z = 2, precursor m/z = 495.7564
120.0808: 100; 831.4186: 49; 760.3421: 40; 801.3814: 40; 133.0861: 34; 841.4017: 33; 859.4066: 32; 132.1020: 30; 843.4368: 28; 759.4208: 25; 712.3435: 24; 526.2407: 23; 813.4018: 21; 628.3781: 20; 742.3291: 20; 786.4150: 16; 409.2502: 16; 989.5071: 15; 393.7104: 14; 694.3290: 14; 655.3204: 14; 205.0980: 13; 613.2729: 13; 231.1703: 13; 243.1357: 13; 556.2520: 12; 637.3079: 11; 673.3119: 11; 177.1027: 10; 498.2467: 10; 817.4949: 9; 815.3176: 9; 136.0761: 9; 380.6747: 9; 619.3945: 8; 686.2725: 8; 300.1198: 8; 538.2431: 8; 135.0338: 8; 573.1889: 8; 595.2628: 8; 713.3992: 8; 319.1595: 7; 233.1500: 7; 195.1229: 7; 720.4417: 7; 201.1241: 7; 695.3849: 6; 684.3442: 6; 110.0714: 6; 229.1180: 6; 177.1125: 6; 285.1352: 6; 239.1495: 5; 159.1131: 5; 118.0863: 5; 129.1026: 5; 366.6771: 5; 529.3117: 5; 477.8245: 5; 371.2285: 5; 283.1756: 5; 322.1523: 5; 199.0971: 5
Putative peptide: FGPSHFSVL
Certainty: secure, 99%
Modifications: none; Molecular formula: C48H67N11O12; Calculated monoisotopic mass: 989.4971 Da; Cleavages seen: 6 of 8; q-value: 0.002; From protein: Probable glutathione peroxidase 8 (GPX8, Q8TED1); Protein positions: 96-104; Precursor neutral mass: 989.498 Da; Residues the ladder does not order: P3-H5
Fragment matches:
  132.1020 y1
  231.1703 y2
  786.4150 y7
  393.7104 y7++
  843.4368 y8
  205.0980 b2
  526.2407 b5
  673.3119 b6
  760.3421 b7
  380.6747 b7++
  859.4066 b8
  742.3291 b7-H2O
  841.4017 b8-H2O
  177.1027 a2
  498.2467 a5
  831.4186 a8
  285.1352 HF internal
  322.1523 PSH internal
  556.2520 PSHFS internal
  655.3204 PSHFSV internal
  110.0714 imm H
  120.0808 imm F

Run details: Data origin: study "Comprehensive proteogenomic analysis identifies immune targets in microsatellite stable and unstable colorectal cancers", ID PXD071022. This one is from Homo sapiens. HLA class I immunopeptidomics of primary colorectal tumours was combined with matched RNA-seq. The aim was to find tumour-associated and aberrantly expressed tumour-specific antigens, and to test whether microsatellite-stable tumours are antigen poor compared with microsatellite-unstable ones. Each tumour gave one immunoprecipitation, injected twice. Recorded for this sample: material: primary tumor tissue (colon); clinical group: colorectal adenocarcinoma; extract: HLA class I peptides (W6/32 immunoprecipitation). The peptides went into the measurement without being digested by a protease. Which instrument? Orbitrap Ascend.